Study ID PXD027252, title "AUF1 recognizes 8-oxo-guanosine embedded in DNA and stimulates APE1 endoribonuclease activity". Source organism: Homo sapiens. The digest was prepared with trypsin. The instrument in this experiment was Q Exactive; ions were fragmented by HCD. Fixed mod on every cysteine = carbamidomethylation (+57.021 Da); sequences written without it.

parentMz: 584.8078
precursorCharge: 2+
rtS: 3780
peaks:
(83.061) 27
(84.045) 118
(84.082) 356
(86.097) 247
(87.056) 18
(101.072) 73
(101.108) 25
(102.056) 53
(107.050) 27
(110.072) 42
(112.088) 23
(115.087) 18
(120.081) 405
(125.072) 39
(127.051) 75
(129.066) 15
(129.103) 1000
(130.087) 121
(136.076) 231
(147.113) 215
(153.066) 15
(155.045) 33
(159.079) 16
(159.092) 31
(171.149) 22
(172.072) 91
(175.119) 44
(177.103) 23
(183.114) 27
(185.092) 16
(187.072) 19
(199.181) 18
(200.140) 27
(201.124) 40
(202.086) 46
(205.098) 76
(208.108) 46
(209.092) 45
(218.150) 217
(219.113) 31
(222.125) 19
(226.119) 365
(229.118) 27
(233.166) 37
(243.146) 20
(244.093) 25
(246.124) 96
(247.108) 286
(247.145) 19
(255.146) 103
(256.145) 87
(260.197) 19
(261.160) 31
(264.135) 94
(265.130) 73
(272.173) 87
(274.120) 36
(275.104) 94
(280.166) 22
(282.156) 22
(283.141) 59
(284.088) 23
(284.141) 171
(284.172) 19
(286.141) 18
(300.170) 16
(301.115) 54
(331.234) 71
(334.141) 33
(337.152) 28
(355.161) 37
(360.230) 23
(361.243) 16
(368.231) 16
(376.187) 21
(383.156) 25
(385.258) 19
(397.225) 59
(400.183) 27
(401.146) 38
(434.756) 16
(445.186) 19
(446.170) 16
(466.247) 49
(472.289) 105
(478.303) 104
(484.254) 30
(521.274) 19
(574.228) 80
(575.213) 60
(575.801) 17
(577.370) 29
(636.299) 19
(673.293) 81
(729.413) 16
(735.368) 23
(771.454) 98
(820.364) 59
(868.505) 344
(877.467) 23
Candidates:
1. QYGNEVFLAK (99%)
PTMs: none
Monoisotopic mass: 1167.5924 Da
Precursor error: +7.4 ppm
Share of listed intensity explained: 53%
Cleavages seen: 5 of 9
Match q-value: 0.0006
Protein: T-complex protein 1 subunit theta (CCT8, P50990)
Location: 172-181
Protein's organism: Homo sapiens
Assignments:
ion	m/z
y1+ +K	147.113
y2+ +A	218.150
y3+ +L	331.234
y4+ +F	478.303
y5+ +V	577.370
y1-H2O+	129.103
y1-NH3+	130.087
y2-H2O+	200.140
y2-NH3+	201.124
b2-H2O+	274.120
b2-NH3+	275.104
b4-H2O+	445.186
b4-NH3+	446.170
b5-H2O+	574.228
b5-NH3+	575.213
b6-H2O+	673.293
b7-H2O+	820.364
a1+	101.072
a2+	264.135
prec-H2O++	575.801
internal-GNE	301.115
internal-VFL	360.230
internal-EVF	376.187
internal-GNEV	400.183
imm. E-H2O	84.045
imm. K-NH3	84.082
imm. L/I	86.097
imm. N	87.056
imm. K	101.108
imm. E	102.056
imm. F	120.081
imm. Y	136.076